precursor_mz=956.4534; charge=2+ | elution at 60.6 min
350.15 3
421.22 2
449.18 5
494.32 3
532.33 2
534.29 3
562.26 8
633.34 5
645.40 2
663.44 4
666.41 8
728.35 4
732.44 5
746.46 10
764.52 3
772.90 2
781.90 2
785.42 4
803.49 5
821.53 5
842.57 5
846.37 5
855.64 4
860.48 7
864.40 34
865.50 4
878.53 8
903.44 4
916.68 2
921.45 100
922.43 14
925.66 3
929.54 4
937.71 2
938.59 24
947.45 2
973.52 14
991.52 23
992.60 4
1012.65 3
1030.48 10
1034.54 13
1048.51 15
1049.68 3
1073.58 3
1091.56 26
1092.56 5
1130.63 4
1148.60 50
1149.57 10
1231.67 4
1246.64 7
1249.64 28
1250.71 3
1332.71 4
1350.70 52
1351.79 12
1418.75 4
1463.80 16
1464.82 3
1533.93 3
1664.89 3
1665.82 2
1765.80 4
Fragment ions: y4 at 494.32, y6 +GD at 666.41, y8 +PT at 864.40, y9 +G at 921.45, y10 +L at 1034.54, y11 +G at 1091.56, y12 +G at 1148.60, y13 +T at 1249.64, y14 +T at 1350.70, y15 +I at 1463.80, y15++ at 732.44, y16++ +V at 781.90, y17++ +F at 855.64, b3 +SDF at 350.15, b4 +V at 449.18, b5 +I at 562.26, b6 +T at 663.44, b7 +T at 764.52, b8 +G at 821.53, b9 +G at 878.53, b10 +L at 991.52, b11 +G at 1048.51, b13 +PT at 1246.64, b15 +GD at 1418.75, b17 +DM at 1664.89, b18 +T at 1765.80, y9-H2O at 903.44, y11-H2O at 1073.58, y12-H2O at 1130.63, y13-H2O at 1231.67, y14-H2O at 1332.71, b6-H2O at 645.40, b7-H2O at 746.46, b8-H2O at 803.49, b9-H2O at 860.48, b10-H2O at 973.52, b11-H2O at 1030.48, a4 at 421.22, a5 at 534.29, y8 isotope at 865.50, y9 isotope at 922.43, b10 isotope at 992.60, b11 isotope at 1049.68, y11 isotope at 1092.56, y12 isotope at 1149.57, y13 isotope at 1250.71, y14 isotope at 1351.79, y15 isotope at 1464.82, b17 isotope at 1665.82
Assignment: SDFVITTGGLGPTGDDMTK, confident
Mods: none
Monoisotopic mass: 1910.8932 Da
Precursor mass error: -0.5 ppm
Matched intensity: 89%
Backbone bonds with an ion: 14 of 18
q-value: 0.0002
Source protein: Putative competence-damage inducible protein (cinA, Q18BS8)
Protein positions: 60-78
Species: Clostridioides difficile
Observed mass: 1910.892 Da

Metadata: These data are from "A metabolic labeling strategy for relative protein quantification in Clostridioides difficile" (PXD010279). The sample originates from Clostridioides difficile 630. Conditions of this sample: strain: 630Δerm; material: cells; extract: cytosolic protein fraction; medium: brain heart infusion (BHI) complex medium; time: late exponential phase; internal standard: 15N-labelled cells grown on 15N-CDCM. Enzymatic digestion was performed using trypsin. Acquisition details: instrument LTQ Orbitrap Velos, fragmentation CID. Expect fragment mass errors of up to 0.5 m/z.